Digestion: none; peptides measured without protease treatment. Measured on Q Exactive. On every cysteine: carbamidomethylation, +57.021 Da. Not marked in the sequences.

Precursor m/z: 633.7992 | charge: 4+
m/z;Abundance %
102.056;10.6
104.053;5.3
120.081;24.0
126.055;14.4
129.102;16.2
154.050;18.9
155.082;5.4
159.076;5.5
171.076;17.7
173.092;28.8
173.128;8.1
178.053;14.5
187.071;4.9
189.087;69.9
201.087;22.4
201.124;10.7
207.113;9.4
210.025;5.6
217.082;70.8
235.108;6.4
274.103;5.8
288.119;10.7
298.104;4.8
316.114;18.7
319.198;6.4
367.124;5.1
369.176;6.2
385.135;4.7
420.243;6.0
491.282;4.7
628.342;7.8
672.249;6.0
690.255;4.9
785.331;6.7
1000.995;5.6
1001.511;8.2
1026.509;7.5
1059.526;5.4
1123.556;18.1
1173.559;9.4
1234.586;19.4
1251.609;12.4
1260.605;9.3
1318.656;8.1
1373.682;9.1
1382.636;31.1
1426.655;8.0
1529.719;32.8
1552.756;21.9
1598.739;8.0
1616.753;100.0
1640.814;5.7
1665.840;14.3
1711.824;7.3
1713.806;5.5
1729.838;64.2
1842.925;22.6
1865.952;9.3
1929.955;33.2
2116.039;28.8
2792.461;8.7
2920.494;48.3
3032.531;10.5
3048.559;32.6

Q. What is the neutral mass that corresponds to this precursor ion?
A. 2531.168 Da. Working: subtract the proton mass 1.00728 from the m/z, then multiply by 4.

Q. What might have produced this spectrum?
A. SEAEDASLLSFMQGYM[Oxidation]KHATKTA
ID confidence: 99%
Not ruled out: nothing close

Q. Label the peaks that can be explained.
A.
319.198: y(3)+
420.243: y(4)+
491.282: y(5)+
628.342: y(6)+
1123.556: y(10)+
1251.609: y(11)+
1529.719: y(13)+
1616.753: y(14)+
1729.838: y(15)+
1842.925: y(16)+
1929.955: y(17)+
1000.995: y(18)++
2116.039: y(19)+
217.082: b(2)+
288.119: b(3)+
690.255: b(7)+
173.092: y(2)-H2O+
1234.586: y(11)-NH3+
1318.656: y(12)-CH4SO+
1552.756: y(14)-CH4SO+
1598.739: y(14)-H2O+
1665.840: y(15)-CH4SO+
1711.824: y(15)-H2O+
1865.952: y(17)-CH4SO+
672.249: b(7)-H2O+
785.331: b(8)-H2O+
189.087: a(2)+
159.076: internal-AS
173.128: internal-SL-CO
187.071: internal-DA
201.087: internal-EA
201.124: internal-SL
207.113: internal-SF-CO
235.108: internal-SF
274.103: internal-DAS
298.104: internal-AED-H2O
316.114: internal-AED
102.056: immonium E
104.053: immonium M
120.081: immonium F

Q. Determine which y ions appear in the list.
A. y3, y4, y5, y6, y10, y11, y13, y14, y15, y16, y17, y18 and y19.

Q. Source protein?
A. Apolipoprotein C-III (APOC3, P02656), residues 21 to 43.